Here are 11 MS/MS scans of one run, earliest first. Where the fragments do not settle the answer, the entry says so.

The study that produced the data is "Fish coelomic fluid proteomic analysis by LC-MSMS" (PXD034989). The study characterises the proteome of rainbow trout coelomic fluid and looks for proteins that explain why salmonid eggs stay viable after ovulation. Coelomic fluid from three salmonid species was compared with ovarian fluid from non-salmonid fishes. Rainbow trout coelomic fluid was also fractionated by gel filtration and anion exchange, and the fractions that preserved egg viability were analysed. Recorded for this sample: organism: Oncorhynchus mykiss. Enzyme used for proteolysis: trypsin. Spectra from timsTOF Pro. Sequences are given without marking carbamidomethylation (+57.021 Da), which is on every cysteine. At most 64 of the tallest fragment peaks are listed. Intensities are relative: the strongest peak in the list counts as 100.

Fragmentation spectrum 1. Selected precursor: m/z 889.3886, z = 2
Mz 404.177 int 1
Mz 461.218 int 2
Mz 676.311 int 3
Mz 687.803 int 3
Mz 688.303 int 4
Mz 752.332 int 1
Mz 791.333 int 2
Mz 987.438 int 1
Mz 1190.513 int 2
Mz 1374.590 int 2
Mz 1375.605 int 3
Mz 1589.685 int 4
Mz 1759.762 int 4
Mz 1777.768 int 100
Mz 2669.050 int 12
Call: STSQPSGDQVDTNPGCK
Posterior probability: 90%
Fragment assignments:
404.177: b4
461.218: y4
676.311: y6
687.803: y13^2
688.303: y13^2 iso1
791.333: y7
987.438: b10
1190.513: y11
1374.590: y13
1375.605: y13 iso1
1589.685: y15
1777.768: p

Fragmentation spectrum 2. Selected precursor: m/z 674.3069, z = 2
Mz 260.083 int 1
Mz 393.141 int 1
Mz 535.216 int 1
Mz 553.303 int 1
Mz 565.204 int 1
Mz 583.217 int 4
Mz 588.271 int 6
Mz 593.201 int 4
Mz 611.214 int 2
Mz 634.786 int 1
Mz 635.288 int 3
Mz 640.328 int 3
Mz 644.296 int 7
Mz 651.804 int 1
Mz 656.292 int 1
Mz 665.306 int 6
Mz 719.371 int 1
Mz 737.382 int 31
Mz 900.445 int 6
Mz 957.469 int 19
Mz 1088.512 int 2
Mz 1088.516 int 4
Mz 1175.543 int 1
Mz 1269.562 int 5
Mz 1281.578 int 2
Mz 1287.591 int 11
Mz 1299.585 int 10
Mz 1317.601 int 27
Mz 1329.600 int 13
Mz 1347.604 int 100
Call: GDSMGYPSDYKK
Posterior probability: 90%
Fragment assignments:
260.083: b3
553.303: y4
583.217: a6
588.271: y10^2
593.201: b6-H2O
611.214: b6
640.328: y5
719.371: y6-H2O
737.382: y6
900.445: y7
957.469: y8
1088.512: y9
1175.543: y10

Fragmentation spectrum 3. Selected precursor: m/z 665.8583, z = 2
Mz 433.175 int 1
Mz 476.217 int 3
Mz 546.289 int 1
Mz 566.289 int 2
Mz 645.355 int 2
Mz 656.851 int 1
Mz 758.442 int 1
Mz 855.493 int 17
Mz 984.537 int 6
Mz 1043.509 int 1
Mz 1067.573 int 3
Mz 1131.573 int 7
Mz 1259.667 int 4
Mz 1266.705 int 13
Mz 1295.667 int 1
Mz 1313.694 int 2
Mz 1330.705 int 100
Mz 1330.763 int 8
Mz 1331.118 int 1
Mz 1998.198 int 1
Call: AKM[+15.9949]EPIVEELR
Posterior probability: 99%
Fragment assignments:
476.217: b4
546.289: y4
566.289: y9^2
645.355: y5
656.851: p-H2O^2
758.442: y6
855.493: y7
984.537: y8
1043.509: b9
1067.573: y9-CH4SO
1131.573: y9
1259.667: y10
1330.705: p

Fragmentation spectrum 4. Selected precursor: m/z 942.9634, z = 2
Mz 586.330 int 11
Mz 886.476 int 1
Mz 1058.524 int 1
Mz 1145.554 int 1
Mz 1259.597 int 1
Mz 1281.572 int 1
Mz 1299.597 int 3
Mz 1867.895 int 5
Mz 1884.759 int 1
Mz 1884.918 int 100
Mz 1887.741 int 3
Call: VGINNQNSGDSNVPSNLR
Posterior probability: 90%
Fragment assignments:
586.330: y5
886.476: y8
1058.524: y10
1145.554: y11
1259.597: y12
1281.572: b13-H2O
1299.597: b13
1884.918: p

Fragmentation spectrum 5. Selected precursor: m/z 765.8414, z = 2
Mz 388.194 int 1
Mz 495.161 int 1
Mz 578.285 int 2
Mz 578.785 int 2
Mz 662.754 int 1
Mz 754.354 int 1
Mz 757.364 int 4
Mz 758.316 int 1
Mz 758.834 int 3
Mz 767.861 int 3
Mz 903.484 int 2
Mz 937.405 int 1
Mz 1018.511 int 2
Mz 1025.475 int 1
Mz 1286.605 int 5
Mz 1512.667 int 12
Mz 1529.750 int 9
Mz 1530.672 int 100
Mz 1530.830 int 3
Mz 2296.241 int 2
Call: EDMHDLTLDENAK
Posterior probability: 90%
Fragment assignments:
495.161: b4-H2O
578.285: y10^2
578.785: y10^2 iso1
903.484: y8
937.405: b8-H2O
1018.511: y9
1286.605: y11
1530.672: p

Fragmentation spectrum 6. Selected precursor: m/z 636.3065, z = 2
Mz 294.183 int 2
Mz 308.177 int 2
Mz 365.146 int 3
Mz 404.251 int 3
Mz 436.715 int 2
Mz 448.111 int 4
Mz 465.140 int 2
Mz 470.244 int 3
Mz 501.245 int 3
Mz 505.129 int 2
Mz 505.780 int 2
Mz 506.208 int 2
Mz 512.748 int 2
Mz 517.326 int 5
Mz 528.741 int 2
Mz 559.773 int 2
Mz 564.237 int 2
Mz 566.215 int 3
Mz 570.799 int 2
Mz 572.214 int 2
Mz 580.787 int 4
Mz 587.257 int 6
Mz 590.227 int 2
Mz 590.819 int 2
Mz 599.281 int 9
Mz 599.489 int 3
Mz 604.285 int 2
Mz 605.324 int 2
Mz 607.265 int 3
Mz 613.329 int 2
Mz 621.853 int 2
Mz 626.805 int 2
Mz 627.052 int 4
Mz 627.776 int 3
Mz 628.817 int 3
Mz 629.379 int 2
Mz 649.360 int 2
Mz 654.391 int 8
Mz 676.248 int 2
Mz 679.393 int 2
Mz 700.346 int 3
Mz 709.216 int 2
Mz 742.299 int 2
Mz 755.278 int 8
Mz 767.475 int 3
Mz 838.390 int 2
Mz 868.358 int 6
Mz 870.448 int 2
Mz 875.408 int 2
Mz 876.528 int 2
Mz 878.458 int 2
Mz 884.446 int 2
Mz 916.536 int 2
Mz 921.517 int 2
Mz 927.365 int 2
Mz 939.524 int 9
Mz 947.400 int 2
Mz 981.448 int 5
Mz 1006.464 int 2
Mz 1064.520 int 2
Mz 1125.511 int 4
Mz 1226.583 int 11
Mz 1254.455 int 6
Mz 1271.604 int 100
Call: CDDNLHLLGSK
Posterior probability: 90%
Fragment assignments:
404.251: y4
505.129: b4
517.326: y5
654.391: y6
755.278: b6
767.475: y7
868.358: b7
981.448: b8
1125.511: b10
1271.604: p

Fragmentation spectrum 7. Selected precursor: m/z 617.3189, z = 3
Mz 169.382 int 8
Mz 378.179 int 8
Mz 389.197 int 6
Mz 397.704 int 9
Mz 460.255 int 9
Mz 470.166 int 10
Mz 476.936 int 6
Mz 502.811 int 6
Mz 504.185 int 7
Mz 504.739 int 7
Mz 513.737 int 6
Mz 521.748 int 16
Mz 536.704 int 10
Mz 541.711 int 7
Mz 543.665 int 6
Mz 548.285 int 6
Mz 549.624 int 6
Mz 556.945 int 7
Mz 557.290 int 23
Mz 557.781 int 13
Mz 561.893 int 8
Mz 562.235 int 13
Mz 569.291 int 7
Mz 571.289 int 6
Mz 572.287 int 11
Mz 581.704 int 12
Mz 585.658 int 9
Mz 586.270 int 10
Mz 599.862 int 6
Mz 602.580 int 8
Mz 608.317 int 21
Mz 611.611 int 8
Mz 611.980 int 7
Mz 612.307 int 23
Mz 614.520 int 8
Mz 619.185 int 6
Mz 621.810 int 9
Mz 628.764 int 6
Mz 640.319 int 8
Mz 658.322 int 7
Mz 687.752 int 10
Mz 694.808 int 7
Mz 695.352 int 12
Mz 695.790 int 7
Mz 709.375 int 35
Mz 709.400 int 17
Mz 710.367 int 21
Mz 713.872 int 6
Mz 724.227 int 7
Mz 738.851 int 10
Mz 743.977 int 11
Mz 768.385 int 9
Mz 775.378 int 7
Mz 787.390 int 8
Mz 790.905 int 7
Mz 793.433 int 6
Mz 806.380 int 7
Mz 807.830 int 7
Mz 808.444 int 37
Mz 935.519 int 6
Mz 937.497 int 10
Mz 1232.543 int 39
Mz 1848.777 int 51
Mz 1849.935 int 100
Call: ADHKIEGYQVTAYLNK
Posterior probability: 90%
Fragment assignments:
460.255: y8-NH3^2
521.748: b9^2
548.285: b5-NH3
571.289: b10^2
621.810: b11^2
709.400: y6
738.851: b13^2
808.444: y7
1849.935: p

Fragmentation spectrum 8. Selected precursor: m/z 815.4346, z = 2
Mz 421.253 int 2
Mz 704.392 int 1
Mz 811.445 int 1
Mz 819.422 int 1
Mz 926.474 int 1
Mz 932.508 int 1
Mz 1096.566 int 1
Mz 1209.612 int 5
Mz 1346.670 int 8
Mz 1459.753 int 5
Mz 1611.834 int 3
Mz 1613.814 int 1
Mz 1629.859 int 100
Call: AVLHNYIDDTITVR
Posterior probability: 90%
Fragment assignments:
421.253: b4
704.392: y6
811.445: b7
819.422: y7
926.474: b8
932.508: y8
1209.612: y10
1346.670: y11
1459.753: y12
1629.859: p

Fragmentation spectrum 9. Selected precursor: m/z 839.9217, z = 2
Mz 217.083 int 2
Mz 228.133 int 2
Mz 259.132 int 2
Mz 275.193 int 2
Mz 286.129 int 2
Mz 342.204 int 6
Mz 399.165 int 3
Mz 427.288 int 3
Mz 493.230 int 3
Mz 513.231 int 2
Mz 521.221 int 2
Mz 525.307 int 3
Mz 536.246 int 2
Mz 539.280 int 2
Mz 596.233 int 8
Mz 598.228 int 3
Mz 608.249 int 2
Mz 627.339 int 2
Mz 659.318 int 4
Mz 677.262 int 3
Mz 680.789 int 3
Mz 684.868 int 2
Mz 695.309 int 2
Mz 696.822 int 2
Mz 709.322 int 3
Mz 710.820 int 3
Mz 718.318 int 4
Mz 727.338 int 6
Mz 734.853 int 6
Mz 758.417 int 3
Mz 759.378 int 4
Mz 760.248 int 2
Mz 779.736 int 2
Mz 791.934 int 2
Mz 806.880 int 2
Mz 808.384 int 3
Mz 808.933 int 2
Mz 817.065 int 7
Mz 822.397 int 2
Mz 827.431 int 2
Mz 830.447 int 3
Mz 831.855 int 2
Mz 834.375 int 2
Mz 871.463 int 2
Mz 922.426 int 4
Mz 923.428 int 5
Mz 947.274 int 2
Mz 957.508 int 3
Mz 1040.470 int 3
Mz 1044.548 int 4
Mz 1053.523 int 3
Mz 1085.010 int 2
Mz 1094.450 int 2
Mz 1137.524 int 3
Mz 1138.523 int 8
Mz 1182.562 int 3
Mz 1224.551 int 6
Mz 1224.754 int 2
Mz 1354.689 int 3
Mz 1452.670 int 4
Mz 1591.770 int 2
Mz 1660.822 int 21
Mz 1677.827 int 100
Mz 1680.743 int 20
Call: LIDISSQNLVDCSSK
Posterior probability: 90%
Fragment assignments:
342.204: b3
596.233: y5
695.309: y6
718.318: y13-NH3^2
808.384: y7
871.463: b8
922.426: y8
923.428: y8 iso1
1137.524: y10
1224.551: y11
1452.670: y13

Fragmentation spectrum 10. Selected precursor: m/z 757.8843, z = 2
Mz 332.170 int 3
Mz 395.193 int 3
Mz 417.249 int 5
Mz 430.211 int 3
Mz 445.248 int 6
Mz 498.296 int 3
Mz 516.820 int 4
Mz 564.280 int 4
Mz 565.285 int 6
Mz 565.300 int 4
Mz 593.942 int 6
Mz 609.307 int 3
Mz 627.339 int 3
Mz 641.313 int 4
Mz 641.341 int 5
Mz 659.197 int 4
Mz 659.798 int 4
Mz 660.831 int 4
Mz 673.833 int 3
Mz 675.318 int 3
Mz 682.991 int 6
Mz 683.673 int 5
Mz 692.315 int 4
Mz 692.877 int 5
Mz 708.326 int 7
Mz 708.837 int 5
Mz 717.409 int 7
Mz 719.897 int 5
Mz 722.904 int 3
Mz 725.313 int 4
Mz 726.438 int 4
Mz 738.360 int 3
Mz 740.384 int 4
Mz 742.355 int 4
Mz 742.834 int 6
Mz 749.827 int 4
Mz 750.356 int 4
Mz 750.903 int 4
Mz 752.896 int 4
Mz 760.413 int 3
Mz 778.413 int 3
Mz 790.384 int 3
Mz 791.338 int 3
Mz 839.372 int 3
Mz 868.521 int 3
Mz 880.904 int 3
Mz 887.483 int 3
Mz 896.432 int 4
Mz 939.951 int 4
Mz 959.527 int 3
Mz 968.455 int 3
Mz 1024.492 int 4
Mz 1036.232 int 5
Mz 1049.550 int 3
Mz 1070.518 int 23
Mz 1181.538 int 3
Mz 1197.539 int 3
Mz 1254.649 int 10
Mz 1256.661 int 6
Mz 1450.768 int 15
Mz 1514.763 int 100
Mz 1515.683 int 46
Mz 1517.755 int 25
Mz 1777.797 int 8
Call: LM[+15.9949]ALYETISQAMK
Posterior probability: 90%
Fragment assignments:
445.248: b4
564.280: y5
778.413: y7
887.483: b8-CH4SO
1070.518: y9
1254.649: y11
1514.763: p

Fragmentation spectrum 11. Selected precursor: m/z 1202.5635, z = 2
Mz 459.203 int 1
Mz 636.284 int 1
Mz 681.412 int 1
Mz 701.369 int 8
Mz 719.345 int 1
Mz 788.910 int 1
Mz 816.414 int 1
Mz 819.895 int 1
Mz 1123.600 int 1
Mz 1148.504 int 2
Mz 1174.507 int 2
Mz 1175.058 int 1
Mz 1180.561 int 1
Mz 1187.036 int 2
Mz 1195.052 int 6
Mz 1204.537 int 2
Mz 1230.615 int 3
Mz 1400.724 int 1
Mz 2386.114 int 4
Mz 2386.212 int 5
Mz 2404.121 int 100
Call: CQGIEMDAVAVTEEGIPYFFK
Posterior probability: 60%
Not ruled out: something unlisted (40%)
Fragment assignments:
459.203: b4
701.369: y5
1174.507: b11
1230.615: y10
1400.724: y12
2404.121: p